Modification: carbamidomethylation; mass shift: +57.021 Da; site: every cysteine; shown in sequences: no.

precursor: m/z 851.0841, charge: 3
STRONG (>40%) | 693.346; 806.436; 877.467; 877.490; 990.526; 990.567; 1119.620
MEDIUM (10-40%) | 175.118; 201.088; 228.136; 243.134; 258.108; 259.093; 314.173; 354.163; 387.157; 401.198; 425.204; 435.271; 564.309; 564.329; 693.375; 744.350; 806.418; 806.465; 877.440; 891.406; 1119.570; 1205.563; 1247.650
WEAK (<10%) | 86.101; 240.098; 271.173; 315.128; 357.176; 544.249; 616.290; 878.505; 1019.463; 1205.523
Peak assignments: y1 at 175.118; b2 at 201.088; int. QE-H2O at 240.098; int. EL at 243.134; int. QE at 258.108; int. EE at 259.093; y2-NH3 at 271.173; b3 at 314.173; int. QGE at 315.128; int. EVQ at 357.176; b4 at 401.198; y3 at 435.271; y4 at 564.309; b6 at 616.290; y5 at 693.346; b7 at 744.350; y6 at 806.436; y7 at 877.467; b8 at 891.406; y8 at 990.567; b9 at 1019.463; y19²⁺ at 1119.570; y9 at 1119.620; b11 at 1205.563; y10 at 1247.650
Sequence: AELSSQQFQGEVQELAIEEFLR, 0.99
Modified residues: none | Elemental formula: C112H175N29O39 | Mass error: -11.6 ppm | Matched intensity: 67% | Measured neutral mass: 2550.230 Da | Residues the ladder does not order: A1-E2, S5-Q6, G10-E11, F20-L21

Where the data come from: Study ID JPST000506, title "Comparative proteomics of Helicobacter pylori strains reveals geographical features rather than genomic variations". Sample conditions: organism: Helicobacter pylori. Proteins were digested with trypsin.